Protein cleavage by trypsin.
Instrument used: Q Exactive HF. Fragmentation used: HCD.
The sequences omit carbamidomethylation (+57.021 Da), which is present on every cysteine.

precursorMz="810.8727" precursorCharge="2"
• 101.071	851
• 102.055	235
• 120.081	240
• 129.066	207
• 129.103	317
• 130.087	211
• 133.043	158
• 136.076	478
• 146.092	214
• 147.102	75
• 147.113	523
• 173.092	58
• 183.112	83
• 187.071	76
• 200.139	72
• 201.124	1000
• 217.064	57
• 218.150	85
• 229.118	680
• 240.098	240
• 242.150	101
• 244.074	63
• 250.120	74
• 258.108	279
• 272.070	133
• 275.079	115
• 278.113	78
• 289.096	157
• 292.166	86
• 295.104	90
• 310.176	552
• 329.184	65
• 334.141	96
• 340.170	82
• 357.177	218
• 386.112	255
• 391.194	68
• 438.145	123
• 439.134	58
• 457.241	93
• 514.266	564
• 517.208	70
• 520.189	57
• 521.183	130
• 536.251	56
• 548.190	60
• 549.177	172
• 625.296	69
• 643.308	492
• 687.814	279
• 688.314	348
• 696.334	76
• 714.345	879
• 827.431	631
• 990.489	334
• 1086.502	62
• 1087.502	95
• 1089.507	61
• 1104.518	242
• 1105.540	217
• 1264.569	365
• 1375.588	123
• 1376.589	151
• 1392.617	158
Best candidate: VEQCNYLAEGFYK (confident, 99%)
Mods: only the fixed ones; Formula: C73H105N17O23S; Calculated monoisotopic mass: 1619.7290 Da; Mass error: +1.1 ppm; Share of listed intensity explained: 81%; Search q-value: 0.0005
Peak identities:
- y1+, 147.113
- y2+, 310.176
- y3+, 457.241
- y4+, 514.266
- y5+, 643.308
- y6+, 714.345
- y7+, 827.431
- y8+, 990.489
- y10+, 1264.569
- y11+, 1392.617
- b2+, 229.118
- b3+, 357.177
- b4+, 517.208
- y1-H2O+, 129.103
- y1-NH3+, 130.087
- y2-H2O+, 292.166
- y5-H2O+, 625.296
- y6-H2O+, 696.334
- y9-NH3+, 1087.502
- y11-NH3+, 1375.588
- y11-H2O++, 687.814
- a2+, 201.124
- a3+, 329.184
- internal-EG, 187.071
- internal-EQ-H2O, 240.098
- internal-NY-CO, 250.120
- internal-EQ, 258.108
- internal-CN, 275.079
- internal-NY, 278.113
- internal-QC, 289.096
- internal-EGF, 334.141
- internal-CNY, 438.145
- Q immonium, 101.071
- E immonium, 102.055
- F immonium, 120.081
- C(cam) immonium, 133.043
- Y immonium, 136.076
- y11-H2O++ 13C, 688.314
- y11-NH3+ 13C, 1376.589